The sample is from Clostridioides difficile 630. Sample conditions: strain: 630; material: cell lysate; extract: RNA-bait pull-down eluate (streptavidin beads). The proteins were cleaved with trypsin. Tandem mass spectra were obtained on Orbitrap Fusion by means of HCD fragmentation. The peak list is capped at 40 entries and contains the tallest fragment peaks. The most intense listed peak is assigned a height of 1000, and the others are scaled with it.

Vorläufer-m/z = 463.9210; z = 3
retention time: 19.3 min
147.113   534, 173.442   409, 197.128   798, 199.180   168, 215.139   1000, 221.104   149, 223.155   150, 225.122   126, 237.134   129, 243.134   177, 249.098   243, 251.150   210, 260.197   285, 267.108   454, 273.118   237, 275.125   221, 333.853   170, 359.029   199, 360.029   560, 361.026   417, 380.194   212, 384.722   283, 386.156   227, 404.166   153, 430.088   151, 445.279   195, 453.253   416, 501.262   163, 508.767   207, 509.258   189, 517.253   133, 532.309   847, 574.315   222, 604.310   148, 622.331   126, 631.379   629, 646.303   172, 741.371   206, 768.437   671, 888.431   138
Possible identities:
1. ELIEHHVSGQLK | 0.99
Calculated monoisotopic mass: 1388.7412 Da; Precursor mass error: -0.0 ppm; Share of listed intensity explained: 67%; Bond coverage: 8 of 11; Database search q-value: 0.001; Protein match: Iron-sulfur protein (CD630_09980, Q18AK0); Observed mass: 1388.741 Da; Stretches of unproven order: E1-L2, I3-E4, G9-Q10
Fragment assignments: a2 215.139 | y5 532.309 | y7 768.437 | y6 631.379 | y1 147.113 | int(EH) 267.108 | y8^2+ 453.253 | y2 260.197 | y7^2+ 384.722 | int(EH-H2O) 249.098 | int(SGQ) 273.118 | int(EHH-H2O) 386.156 | y10^2+ 574.315 | int(HH) 275.125 | b6^2+ 380.194 | y9-H2O^2+ 508.767 | b6-H2O 741.371 | y4 445.279 | y9-NH3^2+ 509.258 | b2 243.134 | int(EHH) 404.166 | b5-H2O 604.310 | int(IEHH) 517.253 | int(HV) 237.134 | b2-H2O 225.122